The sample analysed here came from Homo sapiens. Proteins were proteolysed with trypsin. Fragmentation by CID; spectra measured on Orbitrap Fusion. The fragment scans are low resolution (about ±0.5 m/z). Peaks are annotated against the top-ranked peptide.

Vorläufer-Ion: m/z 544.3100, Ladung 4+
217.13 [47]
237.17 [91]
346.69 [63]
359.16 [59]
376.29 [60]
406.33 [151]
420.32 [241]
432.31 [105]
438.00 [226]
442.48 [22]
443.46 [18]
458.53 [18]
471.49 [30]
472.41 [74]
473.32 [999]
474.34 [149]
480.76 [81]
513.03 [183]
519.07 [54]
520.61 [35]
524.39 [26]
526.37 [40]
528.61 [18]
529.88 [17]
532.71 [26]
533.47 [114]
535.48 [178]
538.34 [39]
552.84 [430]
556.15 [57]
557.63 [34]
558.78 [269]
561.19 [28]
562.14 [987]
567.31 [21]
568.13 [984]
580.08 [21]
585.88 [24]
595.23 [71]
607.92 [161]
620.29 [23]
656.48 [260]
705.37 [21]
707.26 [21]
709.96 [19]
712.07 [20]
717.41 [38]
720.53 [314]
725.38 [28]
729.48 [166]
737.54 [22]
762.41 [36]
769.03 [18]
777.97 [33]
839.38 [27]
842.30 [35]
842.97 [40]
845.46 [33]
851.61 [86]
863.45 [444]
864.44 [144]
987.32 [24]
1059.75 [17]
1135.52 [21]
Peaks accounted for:
| m/z | ion |
|---|---|
| 376.29 | y1 +K[TMT6plex] |
| 473.32 | y2 +P |
| 237.17 | y2++ |
| 620.29 | y3 +F |
| 717.41 | y4 +P |
| 607.92 | y9++ |
| 705.37 | b6 |
| 762.41 | b7 +G |
| 863.45 | b8 +T |
| 432.31 | b8++ |
| 480.76 | b9++ +P |
| 580.08 | b11++ +PT |
| 729.48 | b14++ +GNQ |
| 777.97 | b15++ +P |
| 851.61 | b16++ +F |
| 720.53 | b14-H2O++ |
| 656.48 | y10++ or b13-H2O++ |
| 474.34 | y2 13C |
| 864.44 | b8 13C |
Match: LHIIEVGTPPTGNQPFPK[TMT6plex]
How sure: very high, 99%
Alternatives: nothing close
Mods: a TMT 6/10/11-plex tag on K18 | Chemical formula: C98[13C]4H161N24[15N]O27 | Calculated mass: 2173.2098 Da | Mass error: +0.5 ppm | Explained intensity: 40% | Cleavages seen: 9 of 17 | Protein match: Clathrin heavy chain 1 (CLTC, Q00610) | Location: 228-245 | Observed mass: 2173.211 Da | Order not shown by the fragments: L1-V6, P10-T11, G12-Q14